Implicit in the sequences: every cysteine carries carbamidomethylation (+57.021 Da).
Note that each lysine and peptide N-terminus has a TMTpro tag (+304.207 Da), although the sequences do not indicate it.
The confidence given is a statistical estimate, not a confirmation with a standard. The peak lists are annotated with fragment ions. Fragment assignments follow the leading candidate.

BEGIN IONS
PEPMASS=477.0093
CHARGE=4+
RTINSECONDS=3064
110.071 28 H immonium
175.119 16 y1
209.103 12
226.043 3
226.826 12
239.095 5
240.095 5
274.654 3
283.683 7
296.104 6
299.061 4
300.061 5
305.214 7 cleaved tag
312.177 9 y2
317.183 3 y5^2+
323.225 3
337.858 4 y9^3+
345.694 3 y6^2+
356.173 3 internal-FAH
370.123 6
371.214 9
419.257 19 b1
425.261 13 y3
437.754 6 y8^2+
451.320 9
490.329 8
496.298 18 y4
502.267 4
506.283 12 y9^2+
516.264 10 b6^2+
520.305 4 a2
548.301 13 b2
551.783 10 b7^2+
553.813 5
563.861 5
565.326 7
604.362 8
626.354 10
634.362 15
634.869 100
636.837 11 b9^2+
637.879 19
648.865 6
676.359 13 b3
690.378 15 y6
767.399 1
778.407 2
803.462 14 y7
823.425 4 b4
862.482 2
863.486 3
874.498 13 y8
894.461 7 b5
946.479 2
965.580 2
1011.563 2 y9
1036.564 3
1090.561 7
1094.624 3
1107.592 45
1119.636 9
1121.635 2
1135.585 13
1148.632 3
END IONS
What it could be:
1. NEQFAHALGHALHR (prob. 0.99)
Modified residues: only the fixed ones
Formula: C78[13C]7H130N26[15N]2O22
Error: -0.5 ppm
Share of listed intensity explained: 41%
Observed mass: 1904.008 Da
Order not fixed by the main ion series: none

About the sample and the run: The peptides result from digestion with trypsin. What were the spectra measured on? Orbitrap Fusion Lumos.